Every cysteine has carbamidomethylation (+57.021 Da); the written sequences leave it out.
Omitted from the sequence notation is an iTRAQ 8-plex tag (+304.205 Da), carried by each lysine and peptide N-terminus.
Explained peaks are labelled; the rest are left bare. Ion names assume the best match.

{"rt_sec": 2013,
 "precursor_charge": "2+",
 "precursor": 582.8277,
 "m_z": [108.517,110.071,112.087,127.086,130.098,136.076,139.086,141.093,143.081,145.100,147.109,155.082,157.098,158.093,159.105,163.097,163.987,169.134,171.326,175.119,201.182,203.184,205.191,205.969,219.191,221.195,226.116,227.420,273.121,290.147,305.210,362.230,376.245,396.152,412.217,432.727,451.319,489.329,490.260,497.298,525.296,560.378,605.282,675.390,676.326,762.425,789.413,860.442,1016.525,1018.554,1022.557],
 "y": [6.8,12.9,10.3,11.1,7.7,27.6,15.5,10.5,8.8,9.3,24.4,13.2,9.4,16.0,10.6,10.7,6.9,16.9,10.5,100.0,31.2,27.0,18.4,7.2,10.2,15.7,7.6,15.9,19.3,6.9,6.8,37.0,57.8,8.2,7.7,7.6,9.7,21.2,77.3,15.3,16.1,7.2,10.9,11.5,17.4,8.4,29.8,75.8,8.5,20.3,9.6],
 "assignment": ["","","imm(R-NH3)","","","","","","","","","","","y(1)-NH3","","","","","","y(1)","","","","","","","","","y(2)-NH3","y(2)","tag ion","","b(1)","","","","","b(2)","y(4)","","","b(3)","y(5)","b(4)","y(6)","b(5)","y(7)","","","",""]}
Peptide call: ALADSLDR
Estimated confidence: very strong
Close rivals: -
Modifications: only the fixed ones | Mass error: -3.8 ppm | Share of listed intensity explained: 42% | Backbone bonds with an ion: 7 of 7 | Measured neutral mass: 1163.641 Da | Order not fixed by the main ion series: none

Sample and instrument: Organism of origin: Capra hircus. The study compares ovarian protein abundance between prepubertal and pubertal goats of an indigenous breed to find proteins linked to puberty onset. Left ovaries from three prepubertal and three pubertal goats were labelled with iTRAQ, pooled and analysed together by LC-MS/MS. The proteins had been digested by trypsin. The experiment used Q Exactive HF as its mass spectrometer.